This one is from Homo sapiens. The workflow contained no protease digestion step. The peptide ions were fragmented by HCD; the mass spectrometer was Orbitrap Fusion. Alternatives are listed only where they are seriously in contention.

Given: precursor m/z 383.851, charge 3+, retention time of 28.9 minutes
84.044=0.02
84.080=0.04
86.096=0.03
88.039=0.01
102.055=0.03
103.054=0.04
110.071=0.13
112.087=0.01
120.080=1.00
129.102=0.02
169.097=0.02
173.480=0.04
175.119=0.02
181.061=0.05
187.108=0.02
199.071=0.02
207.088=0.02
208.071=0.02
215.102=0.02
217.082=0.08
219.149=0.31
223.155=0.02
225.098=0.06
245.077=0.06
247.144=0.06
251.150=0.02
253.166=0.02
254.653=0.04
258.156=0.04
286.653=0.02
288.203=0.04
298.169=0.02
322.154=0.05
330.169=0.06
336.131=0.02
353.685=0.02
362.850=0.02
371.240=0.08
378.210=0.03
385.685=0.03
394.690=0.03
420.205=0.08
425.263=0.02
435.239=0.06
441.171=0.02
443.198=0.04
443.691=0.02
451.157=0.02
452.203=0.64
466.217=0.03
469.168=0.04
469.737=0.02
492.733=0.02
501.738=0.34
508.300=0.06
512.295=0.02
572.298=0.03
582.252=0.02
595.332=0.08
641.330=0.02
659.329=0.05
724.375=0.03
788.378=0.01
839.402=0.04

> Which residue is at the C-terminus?
M = methionine.

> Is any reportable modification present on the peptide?
Yes, this peptide has oxidation on M9.

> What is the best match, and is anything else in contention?
FVDESHIRM[Oxidation] (99%)

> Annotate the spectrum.
322.154 [y2 +RM[Oxidation]], 435.239 [y3 +I], 572.298 [y4 +H], 286.653 [y4 2+], 659.329 [y5 +S], 330.169 [y5 2+], 788.378 [y6 +E], 394.690 [y6 2+], 452.203 [y7 2+ +D], 501.738 [y8 2+ +V], 247.144 [b2 +FV], 258.156 [y2-CH4SO], 371.240 [y3-CH4SO], 508.300 [y4-CH4SO], 254.653 [y4-CH4SO 2+], 595.332 [y5-CH4SO], 298.169 [y5-CH4SO 2+], 724.375 [y6-CH4SO], 385.685 [y6-H2O 2+], 839.402 [y7-CH4SO], 420.205 [y7-CH4SO 2+], 443.198 [y7-H2O 2+], 443.691 [y7-NH3 2+], 469.737 [y8-CH4SO 2+], 492.733 [y8-H2O 2+], 219.149 [a2], 187.108 [internal VD-CO], 199.071 [internal ES-H2O], 207.088 [internal SH-H2O], 215.102 [internal VD], 217.082 [internal ES], 223.155 [internal HI-CO], 225.098 [internal SH], 245.077 [internal DE], 251.150 [internal HI], 469.168 [internal DESH], 84.044 [imm. E-H2O], 86.096 [imm. L/I], 88.039 [imm. D], 102.055 [imm. E], 110.071 [imm. H], 112.087 [imm. R-NH3], 120.080 [imm. F]

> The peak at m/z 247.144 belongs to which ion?
Peak at m/z 247.144, assigned b2: the first 2 residues (FV), charge 1+.

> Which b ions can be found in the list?
b2.